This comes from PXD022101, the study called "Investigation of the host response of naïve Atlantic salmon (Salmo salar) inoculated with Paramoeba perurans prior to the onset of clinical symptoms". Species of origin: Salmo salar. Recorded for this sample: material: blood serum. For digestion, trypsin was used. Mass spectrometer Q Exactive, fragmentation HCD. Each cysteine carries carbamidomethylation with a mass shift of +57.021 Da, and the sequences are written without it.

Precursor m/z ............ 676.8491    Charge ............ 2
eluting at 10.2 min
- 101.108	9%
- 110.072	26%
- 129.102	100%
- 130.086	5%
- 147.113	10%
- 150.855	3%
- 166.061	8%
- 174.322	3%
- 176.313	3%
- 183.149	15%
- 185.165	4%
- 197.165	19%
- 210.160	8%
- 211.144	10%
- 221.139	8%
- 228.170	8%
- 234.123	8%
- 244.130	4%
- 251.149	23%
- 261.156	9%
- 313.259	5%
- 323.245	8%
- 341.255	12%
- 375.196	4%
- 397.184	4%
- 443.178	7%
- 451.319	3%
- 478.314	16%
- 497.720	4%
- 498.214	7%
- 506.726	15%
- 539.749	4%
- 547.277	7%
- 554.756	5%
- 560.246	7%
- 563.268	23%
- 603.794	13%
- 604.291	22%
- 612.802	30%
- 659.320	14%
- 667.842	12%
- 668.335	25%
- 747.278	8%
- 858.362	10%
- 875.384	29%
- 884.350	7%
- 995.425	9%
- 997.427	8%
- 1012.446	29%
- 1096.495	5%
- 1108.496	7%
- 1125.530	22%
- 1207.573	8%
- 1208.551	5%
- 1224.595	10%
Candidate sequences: unknown